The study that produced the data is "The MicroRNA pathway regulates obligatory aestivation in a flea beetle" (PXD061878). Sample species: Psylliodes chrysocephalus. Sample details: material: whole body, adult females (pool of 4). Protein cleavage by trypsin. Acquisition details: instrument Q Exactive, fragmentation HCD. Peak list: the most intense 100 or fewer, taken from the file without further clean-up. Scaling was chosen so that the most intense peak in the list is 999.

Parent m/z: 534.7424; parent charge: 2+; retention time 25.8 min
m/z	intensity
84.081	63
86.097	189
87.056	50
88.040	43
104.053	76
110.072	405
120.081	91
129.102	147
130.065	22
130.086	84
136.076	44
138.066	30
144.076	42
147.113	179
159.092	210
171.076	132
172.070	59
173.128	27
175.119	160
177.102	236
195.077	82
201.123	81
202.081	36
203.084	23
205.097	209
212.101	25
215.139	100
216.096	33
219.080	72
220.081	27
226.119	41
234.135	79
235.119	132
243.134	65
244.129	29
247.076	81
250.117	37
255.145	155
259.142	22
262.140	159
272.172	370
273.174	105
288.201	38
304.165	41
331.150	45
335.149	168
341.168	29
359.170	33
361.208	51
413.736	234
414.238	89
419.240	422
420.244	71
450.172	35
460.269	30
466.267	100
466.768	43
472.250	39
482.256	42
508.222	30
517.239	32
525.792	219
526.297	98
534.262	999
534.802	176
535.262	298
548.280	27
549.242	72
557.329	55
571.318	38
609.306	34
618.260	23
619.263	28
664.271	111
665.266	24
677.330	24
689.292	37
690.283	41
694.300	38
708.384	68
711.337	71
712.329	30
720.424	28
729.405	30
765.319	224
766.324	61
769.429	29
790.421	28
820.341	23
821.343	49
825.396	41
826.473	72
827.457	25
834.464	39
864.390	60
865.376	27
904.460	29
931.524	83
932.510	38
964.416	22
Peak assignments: [(175.119, "y1 +R"), (335.149, "y2 +C(+57.02)"), (450.172, "y3 +D"), (549.242, "y4 +V"), (664.271, "y5 +D"), (765.319, "y6 +T"), (864.390, "y7 +V"), (205.097, "b2 +GF"), (304.165, "b3 +V"), (177.102, "a2"), (88.040, "imm. D"), (120.081, "imm. F"), (766.324, "y6 iso1")]
Candidate peptides:
1) GFVTDVDC(+57.02)R | confident, 99%
Precursor mass error: -0.3 ppm | Share of listed intensity explained: 16% | Bond coverage: 7 of 8 | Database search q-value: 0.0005 | Taxon: Psylliodes chrysocephalus | Precursor neutral mass: 1067.470 Da
Another precursor seems to contribute: HPNFLVVDK [z=2] - y1 147.113, b2 235.119, y2 262.140, y3 361.208, b6 708.384, y6 720.424, y8 931.524